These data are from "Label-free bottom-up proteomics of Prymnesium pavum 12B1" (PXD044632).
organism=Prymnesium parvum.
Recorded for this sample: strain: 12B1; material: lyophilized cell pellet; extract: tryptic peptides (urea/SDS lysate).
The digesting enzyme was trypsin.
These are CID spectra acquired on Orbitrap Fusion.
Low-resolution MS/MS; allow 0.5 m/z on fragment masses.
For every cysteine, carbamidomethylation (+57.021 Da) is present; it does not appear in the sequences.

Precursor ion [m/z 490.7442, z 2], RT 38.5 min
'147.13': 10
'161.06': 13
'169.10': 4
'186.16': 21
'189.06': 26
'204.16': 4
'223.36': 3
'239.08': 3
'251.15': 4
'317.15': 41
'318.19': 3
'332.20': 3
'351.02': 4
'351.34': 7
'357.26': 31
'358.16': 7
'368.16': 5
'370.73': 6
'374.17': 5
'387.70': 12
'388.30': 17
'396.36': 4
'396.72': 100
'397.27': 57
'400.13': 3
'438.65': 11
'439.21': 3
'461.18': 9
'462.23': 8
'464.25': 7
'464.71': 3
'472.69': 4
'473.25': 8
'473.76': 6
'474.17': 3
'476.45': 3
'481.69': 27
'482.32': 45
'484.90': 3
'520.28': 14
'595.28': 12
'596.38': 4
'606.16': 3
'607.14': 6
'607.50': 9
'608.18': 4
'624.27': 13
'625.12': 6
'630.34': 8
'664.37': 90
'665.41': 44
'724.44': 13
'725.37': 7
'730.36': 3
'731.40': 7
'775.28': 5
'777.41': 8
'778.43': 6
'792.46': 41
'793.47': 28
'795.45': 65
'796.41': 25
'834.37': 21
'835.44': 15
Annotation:
147.13 y1
357.26 y3
520.28 y4
607.50 y5
664.37 y6
792.46 y7
396.72 y7^2
189.06 b2
317.15 b3
374.17 b4
461.18 b5
624.27 b6
834.37 b8
387.70 y7-H2O^2
606.16 b6-H2O
607.14 b6-NH3
161.06 a2
481.69 p-H2O^2
358.16 y3 isotope
625.12 b6 isotope
665.41 y6 isotope
Proposed sequence: GMQGSYPIK
Confidence: almost certain
Mods: none
Chemical formula: C43H69N11O13S
Explained intensity: 53%
Backbone bonds with an ion: 6 of 8
Protein: Translocon Sec61/SecY plug domain-containing protein (AB1Y20_015890, A0AB34JZ29)
Position in protein: 278-286
Measured neutral mass: 979.474 Da
Stretches of unproven order: G1-M2, P7-I8